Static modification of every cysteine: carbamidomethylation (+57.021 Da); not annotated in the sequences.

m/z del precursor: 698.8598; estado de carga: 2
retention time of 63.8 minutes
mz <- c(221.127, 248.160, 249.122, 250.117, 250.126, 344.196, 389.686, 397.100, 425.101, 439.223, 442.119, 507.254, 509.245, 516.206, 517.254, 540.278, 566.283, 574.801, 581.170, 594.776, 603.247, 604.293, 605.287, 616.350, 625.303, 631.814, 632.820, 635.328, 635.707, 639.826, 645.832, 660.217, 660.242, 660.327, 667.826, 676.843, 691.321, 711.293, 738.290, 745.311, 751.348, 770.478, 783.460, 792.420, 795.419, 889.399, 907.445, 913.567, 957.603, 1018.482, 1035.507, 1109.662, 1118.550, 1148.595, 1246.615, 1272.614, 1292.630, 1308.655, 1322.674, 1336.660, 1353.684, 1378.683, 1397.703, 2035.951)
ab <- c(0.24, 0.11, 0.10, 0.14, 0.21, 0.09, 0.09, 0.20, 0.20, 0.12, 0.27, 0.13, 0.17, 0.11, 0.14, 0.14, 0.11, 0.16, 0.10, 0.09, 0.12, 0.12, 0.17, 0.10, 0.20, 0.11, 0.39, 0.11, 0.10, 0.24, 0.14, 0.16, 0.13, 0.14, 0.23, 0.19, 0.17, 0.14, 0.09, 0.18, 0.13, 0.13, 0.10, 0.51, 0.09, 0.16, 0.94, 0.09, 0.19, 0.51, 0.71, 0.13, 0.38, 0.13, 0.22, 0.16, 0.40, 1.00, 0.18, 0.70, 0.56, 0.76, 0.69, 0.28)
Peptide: TFIQDGDNFVIK
How sure: 90%
Modifications: none; Elemental formula: C64H97N15O20; Monoisotopic mass: 1395.7034 Da; Share of listed intensity explained: 27%; Bond coverage: 4 of 11; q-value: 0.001; Observed mass: 1395.705 Da; Order not fixed by the main ion series: T1-F2, G6-K12
Fragment matches: {"221.127": "a2", "249.122": "b2", "344.196": "b3-H2O", "509.245": "y9-H2O++", "566.283": "y10-NH3++", "574.801": "y10++", "605.287": "b5", "639.826": "y11-NH3++", "792.420": "y7", "907.445": "y8", "1018.482": "y9-NH3", "1035.507": "y9", "1148.595": "y10"}

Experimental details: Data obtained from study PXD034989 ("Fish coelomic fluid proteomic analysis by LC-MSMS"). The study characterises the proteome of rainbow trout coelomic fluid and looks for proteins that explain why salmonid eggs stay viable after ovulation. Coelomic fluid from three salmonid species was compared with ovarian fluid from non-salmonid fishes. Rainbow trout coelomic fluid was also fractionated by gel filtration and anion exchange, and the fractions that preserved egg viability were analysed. The peptides result from digestion with trypsin. The mass spectrometer was timsTOF Pro.